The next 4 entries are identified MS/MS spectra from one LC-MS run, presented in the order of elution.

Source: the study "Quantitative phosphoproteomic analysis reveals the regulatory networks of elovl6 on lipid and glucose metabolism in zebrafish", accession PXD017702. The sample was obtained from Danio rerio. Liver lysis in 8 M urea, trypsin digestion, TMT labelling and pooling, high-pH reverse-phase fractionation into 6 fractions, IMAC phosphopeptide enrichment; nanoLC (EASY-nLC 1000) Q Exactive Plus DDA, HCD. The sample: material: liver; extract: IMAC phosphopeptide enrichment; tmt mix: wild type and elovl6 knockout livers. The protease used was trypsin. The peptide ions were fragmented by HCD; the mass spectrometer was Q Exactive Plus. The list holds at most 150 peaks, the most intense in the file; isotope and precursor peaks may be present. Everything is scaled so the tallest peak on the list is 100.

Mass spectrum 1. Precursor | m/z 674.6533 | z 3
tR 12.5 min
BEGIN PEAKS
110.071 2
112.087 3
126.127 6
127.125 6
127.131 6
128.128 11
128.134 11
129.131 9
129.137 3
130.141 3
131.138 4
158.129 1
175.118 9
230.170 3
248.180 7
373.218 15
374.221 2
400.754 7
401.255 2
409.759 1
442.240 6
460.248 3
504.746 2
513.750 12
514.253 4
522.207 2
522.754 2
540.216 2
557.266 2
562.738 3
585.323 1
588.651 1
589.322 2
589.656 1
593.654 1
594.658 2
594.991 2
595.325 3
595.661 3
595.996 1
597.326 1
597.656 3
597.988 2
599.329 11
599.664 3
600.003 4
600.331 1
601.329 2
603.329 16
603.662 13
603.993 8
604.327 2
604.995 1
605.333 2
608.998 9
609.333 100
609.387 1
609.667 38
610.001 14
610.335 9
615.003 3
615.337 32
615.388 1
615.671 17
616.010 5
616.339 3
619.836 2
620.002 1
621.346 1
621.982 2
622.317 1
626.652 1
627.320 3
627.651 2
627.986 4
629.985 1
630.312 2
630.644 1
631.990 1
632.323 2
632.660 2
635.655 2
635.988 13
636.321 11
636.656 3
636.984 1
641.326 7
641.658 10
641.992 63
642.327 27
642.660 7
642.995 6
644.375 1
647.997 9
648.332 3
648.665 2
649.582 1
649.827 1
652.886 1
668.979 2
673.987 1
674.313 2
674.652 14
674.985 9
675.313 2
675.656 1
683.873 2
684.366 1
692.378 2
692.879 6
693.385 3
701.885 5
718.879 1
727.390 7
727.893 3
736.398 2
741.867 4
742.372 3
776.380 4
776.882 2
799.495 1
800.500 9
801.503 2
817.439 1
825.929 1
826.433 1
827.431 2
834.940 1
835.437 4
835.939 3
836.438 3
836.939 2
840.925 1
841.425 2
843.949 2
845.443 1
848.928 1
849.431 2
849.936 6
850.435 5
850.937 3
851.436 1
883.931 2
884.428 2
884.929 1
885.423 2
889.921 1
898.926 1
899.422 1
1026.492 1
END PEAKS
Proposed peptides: {"(+229.16)-GK(+229.16)SS(+79.97)PSREDS(+79.97)PTR": 0.90, "(+229.16)-GK(+229.16)S(+79.97)SPSREDS(+79.97)PTR": 0.10}
Localization is not certain.
Monoisotopic mass: 2020.9386 Da | Backbone bonds with an ion: 5 of 12 | Protein: Lysosomal-trafficking regulator isoform X1 (lyst, A0AB32TLB9)
Assignments (top candidate):
175.118 → y1+
373.218 → y3+
540.216 → y4+
562.738 → y9++
619.836 → b7++
741.867 → b9++
442.240 → y4-H3PO4+
522.207 → y4-H2O+
557.266 → y5-H3PO4+
1026.492 → y9-H3PO4+
513.750 → y9-H3PO4++
800.500 → b4-H3PO4+
400.754 → b4-H3PO4++
692.879 → b9-H3PO4++
776.380 → b10-H3PO4++
641.992 → parent-H3PO4+++
668.979 → parent-NH3+++
674.652 → parent+++
112.087 → imm R-NH3
230.170 → whole tag
126.127 → reporter ion
127.125 → reporter ion
127.131 → reporter ion
128.128 → reporter ion
128.134 → reporter ion
129.131 → reporter ion
129.137 → reporter ion
130.141 → reporter ion
131.138 → reporter ion
374.221 → y3+ isotope
401.255 → b4-H3PO4++ isotope
514.253 → y9-H3PO4++ isotope
642.327 → parent-H3PO4+++ isotope
642.660 → parent-H3PO4+++ 2nd isotope
642.995 → parent-H3PO4+++ 3rd isotope
674.985 → parent+++ isotope
693.385 → b9-H3PO4++ isotope
742.372 → b9++ isotope
776.882 → b10-H3PO4++ isotope
801.503 → b4-H3PO4+ isotope

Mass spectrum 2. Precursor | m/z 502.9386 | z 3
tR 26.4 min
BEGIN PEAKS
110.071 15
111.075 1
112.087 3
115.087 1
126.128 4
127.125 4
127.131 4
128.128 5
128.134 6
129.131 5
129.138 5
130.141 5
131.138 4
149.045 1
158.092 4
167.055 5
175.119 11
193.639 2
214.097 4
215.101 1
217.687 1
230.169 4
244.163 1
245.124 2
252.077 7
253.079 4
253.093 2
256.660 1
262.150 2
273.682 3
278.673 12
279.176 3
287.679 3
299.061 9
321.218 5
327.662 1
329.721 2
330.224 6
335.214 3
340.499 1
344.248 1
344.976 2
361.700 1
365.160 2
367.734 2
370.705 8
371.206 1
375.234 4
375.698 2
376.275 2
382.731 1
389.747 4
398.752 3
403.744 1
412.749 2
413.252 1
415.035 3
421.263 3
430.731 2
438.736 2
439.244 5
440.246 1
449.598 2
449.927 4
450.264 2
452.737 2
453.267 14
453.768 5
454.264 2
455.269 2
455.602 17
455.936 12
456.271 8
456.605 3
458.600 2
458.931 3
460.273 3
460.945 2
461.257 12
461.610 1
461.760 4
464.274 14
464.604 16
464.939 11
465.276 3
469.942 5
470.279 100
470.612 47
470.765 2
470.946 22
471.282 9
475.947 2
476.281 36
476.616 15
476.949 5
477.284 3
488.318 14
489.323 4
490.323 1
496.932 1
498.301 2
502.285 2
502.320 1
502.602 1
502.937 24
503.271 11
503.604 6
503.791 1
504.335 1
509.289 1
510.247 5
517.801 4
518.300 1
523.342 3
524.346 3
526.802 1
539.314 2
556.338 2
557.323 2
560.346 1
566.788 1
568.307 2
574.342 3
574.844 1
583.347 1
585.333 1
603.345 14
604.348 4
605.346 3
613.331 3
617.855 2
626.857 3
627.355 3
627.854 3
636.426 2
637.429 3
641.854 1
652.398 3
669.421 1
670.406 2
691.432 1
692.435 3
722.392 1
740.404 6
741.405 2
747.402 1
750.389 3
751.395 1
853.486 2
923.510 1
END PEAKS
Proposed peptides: {"(+229.16)-RTS(+79.97)IHDLLSR": 0.85, "(+229.16)-RT(+79.97)SIHDLLSR": 0.10}
Localization is not certain.
Monoisotopic mass: 1505.7918 Da | Backbone bonds with an ion: 9 of 9 | Protein: Girdin isoform X1 (ccdc88ab, A0AC58H3F6)
Assignments (top candidate):
175.119 → y1+
262.150 → y2+
375.234 → y3+
488.318 → y4+
603.345 → y5+
740.404 → y6+
370.705 → y6++
853.486 → y7+
193.639 → b1++
244.163 → b2++
327.662 → b3++
452.737 → b5++
510.247 → b6++
566.788 → b7++
158.092 → y1-NH3+
245.124 → y2-NH3+
585.333 → y5-H2O+
722.392 → y6-H2O+
361.700 → y6-H2O++
556.338 → b3-H3PO4+
278.673 → b3-H3PO4++
669.421 → b4-H3PO4+
335.214 → b4-H3PO4++
403.744 → b5-H3PO4++
461.257 → b6-H3PO4++
517.801 → b7-H3PO4++
574.342 → b8-H3PO4++
617.855 → b9-H3PO4++
470.279 → parent-H3PO4+++
496.932 → parent-H2O+++
502.937 → parent+++
253.093 → internal HD
110.071 → imm H
112.087 → imm R-NH3
230.169 → whole tag
126.128 → reporter ion
127.125 → reporter ion
127.131 → reporter ion
128.128 → reporter ion
128.134 → reporter ion
129.131 → reporter ion
129.138 → reporter ion
130.141 → reporter ion
131.138 → reporter ion
111.075 → imm H isotope
279.176 → b3-H3PO4++ isotope
371.206 → y6++ isotope
461.760 → b6-H3PO4++ isotope
470.612 → parent-H3PO4+++ isotope
470.946 → parent-H3PO4+++ 2nd isotope
471.282 → parent-H3PO4+++ 3rd isotope
489.323 → y4+ isotope
490.323 → y4+ 2nd isotope
503.271 → parent+++ isotope
503.604 → parent+++ 2nd isotope
518.300 → b7-H3PO4++ isotope
574.844 → b8-H3PO4++ isotope
604.348 → y5+ isotope
605.346 → y5+ 2nd isotope
741.405 → y6+ isotope

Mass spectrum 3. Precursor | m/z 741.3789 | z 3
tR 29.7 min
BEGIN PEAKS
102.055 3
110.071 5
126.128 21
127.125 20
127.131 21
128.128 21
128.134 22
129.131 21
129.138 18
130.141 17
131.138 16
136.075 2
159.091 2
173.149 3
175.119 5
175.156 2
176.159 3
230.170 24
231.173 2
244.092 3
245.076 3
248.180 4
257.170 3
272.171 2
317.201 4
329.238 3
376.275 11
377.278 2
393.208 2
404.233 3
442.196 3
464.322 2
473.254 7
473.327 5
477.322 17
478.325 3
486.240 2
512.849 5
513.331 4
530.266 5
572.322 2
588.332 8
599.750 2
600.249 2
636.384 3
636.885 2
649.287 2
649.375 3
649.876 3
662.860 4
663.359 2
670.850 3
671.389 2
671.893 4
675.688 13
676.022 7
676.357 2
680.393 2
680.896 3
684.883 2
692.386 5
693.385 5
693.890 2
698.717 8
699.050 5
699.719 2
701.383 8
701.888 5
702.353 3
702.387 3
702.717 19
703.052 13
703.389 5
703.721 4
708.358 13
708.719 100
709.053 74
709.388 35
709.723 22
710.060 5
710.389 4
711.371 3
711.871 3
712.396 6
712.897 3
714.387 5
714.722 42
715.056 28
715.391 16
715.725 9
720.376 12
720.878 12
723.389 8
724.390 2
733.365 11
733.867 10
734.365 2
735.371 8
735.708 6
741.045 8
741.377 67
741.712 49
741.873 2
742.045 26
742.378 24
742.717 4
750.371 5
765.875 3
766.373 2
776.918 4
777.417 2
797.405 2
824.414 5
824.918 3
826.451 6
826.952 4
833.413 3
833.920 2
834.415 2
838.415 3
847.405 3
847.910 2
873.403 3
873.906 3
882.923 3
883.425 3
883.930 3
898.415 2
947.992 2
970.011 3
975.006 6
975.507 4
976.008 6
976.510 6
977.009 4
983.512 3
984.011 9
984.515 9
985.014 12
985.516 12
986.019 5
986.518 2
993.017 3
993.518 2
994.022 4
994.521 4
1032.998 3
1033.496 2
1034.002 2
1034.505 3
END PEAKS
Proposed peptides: {"(+229.16)-SSS(+79.97)VEVK(+229.16)EDMDTK(+229.16)": 0.98}
Monoisotopic mass: 2221.1158 Da | Backbone bonds with an ion: 10 of 12 | Protein: tRNA-splicing endonuclease subunit Sen34 isoform X1 (tsen34, A0AC58HVY7)
Assignments:
376.275 → y1+
477.322 → y2+
723.389 → y4+
838.415 → y5+
662.860 → y7++
712.396 → y8++
776.918 → y9++
826.451 → y10++
317.201 → b1+
404.233 → b2+
898.415 → b6+
750.371 → b9++
873.403 → b11++
473.254 → b3-H3PO4+
572.322 → b4-H3PO4+
701.383 → b9-H3PO4++
824.414 → b11-H3PO4++
708.719 → parent-H3PO4+++
735.371 → parent-H2O+++
741.377 → parent+++
102.055 → imm E
230.170 → whole tag
126.128 → reporter ion
127.125 → reporter ion
127.131 → reporter ion
128.128 → reporter ion
128.134 → reporter ion
129.131 → reporter ion
129.138 → reporter ion
130.141 → reporter ion
131.138 → reporter ion
231.173 → whole tag isotope
377.278 → y1+ isotope
478.325 → y2+ isotope
663.359 → y7++ isotope
701.888 → b9-H3PO4++ isotope
702.387 → b9-H3PO4++ 2nd isotope
709.053 → parent-H3PO4+++ isotope
709.388 → parent-H3PO4+++ 2nd isotope
709.723 → parent-H3PO4+++ 3rd isotope
712.897 → y8++ isotope
724.390 → y4+ isotope
735.708 → parent-H2O+++ isotope
741.712 → parent+++ isotope
742.045 → parent+++ 2nd isotope
742.378 → parent+++ 3rd isotope
777.417 → y9++ isotope
824.918 → b11-H3PO4++ isotope
826.952 → y10++ isotope
873.906 → b11++ isotope

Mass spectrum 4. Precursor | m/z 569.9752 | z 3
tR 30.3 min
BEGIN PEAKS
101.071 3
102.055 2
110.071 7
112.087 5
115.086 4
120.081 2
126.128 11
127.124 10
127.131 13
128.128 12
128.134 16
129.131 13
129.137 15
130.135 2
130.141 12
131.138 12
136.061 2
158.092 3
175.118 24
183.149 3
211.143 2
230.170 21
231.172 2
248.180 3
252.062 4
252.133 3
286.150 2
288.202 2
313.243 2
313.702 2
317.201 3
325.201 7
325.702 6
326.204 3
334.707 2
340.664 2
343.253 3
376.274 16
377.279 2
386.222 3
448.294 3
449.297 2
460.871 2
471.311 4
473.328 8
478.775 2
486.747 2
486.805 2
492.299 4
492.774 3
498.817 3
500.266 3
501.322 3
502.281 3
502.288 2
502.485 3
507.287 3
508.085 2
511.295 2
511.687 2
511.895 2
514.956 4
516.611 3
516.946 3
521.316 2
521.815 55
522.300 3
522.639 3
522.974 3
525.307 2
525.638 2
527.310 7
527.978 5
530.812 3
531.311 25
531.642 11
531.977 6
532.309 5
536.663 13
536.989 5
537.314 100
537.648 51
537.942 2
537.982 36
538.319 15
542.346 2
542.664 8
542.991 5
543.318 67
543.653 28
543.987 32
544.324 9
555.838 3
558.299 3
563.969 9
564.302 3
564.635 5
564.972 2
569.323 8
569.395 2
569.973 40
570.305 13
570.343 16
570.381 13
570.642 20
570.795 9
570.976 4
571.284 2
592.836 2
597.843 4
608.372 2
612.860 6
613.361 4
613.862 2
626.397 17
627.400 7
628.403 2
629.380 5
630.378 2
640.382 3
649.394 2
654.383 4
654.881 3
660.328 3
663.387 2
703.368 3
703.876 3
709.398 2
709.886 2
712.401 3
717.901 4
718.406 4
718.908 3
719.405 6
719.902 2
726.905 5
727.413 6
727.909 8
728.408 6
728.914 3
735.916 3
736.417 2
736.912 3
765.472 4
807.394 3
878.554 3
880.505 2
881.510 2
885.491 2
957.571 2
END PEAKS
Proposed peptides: {"(+229.16)-SS(+79.97)NNTLRPLLQR": 0.95}
Monoisotopic mass: 1706.9032 Da | Backbone bonds with an ion: 8 of 11 | Protein: G-protein coupled receptor 39 (gpr39, A0A8M1PCV4)
Assignments:
175.118 → y1+
626.397 → y5+
313.702 → y5++
448.294 → y7++
498.817 → y8++
555.838 → y9++
612.860 → y10++
317.201 → b1+
703.368 → b10++
158.092 → y1-NH3+
286.150 → y2-NH3+
765.472 → y6-NH3+
878.554 → y7-NH3+
386.222 → b2-H3PO4+
500.266 → b3-H3PO4+
492.774 → b7-H3PO4++
597.843 → b9-H3PO4++
654.383 → b10-H3PO4++
537.314 → parent-H3PO4+++
563.969 → parent-H2O+++
569.973 → parent+++
101.071 → imm Q
112.087 → imm R-NH3
230.170 → whole tag
126.128 → reporter ion
127.124 → reporter ion
127.131 → reporter ion
128.128 → reporter ion
128.134 → reporter ion
129.131 → reporter ion
129.137 → reporter ion
130.135 → reporter ion
130.141 → reporter ion
131.138 → reporter ion
231.172 → whole tag isotope
537.648 → parent-H3PO4+++ isotope
537.982 → parent-H3PO4+++ 2nd isotope
538.319 → parent-H3PO4+++ 3rd isotope
564.302 → parent-H2O+++ isotope
564.635 → parent-H2O+++ 2nd isotope
564.972 → parent-H2O+++ 3rd isotope
570.305 → parent+++ isotope
570.642 → parent+++ 2nd isotope
570.976 → parent+++ 3rd isotope
613.361 → y10++ isotope
613.862 → y10++ 2nd isotope
627.400 → y5+ isotope
628.403 → y5+ 2nd isotope
654.881 → b10-H3PO4++ isotope
703.876 → b10++ isotope